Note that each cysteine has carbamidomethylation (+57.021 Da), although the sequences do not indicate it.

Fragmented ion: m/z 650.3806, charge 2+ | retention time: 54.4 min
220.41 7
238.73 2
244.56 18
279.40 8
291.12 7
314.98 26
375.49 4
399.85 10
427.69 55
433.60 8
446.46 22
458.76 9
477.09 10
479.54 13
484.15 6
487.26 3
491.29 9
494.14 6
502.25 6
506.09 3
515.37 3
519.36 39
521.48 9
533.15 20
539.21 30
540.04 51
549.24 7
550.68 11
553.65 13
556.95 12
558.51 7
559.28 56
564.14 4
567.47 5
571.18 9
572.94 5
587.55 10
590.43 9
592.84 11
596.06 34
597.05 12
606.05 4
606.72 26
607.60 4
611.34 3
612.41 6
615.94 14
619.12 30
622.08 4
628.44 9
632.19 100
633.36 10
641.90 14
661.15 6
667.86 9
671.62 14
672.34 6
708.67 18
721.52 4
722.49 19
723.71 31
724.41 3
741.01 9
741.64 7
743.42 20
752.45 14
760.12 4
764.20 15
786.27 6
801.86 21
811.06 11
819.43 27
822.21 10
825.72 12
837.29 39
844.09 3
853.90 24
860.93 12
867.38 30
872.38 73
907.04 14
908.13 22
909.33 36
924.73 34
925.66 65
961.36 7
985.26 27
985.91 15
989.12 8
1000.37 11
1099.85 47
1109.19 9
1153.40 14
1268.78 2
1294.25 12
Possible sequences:
1) SLNIEAIIADIK	high
Theoretical neutral mass: 1298.7446 Da | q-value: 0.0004 | Source protein: Large ribosomal subunit protein bL12 (rplL, A0A2T5IJF2) | Position in protein: 2-13 | Stretches of unproven order: D10-I11
Annotated peaks:
mz,ion
872.38,y8
925.66,b9
559.28,y5
1099.85,y10
539.21,b5-H2O
606.72,y11^2
314.98,b3
446.46,y4
743.42,y7
1153.40,b11
628.44,b6
672.34,y6
611.34,b6-NH3
724.41,b7-NH3

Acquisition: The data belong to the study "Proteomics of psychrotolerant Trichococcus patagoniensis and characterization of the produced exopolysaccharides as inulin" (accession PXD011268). This sample is of Trichococcus patagoniensis origin. The study examines cold adaptation in the psychrotolerant bacterium Trichococcus patagoniensis, which grows best at 30 °C but can grow below 0 °C and produces exopolysaccharide in the cold. Proteomes of cells grown at 0 °C and 30 °C were compared in quadruplicate cultures. Each sample was split into 4 gel slices, and the exopolysaccharide was characterised. Experimental condition: strain: DSM 18806T; material: cells; treatment: growth at 30 °C; extract: French press lysate, in-gel tryptic digest; fraction: gel slice c. Protein digestion was performed with trypsin. Fragment spectra were generated by CID and measured on LTQ Orbitrap. Fragment tolerance: 0.5 m/z.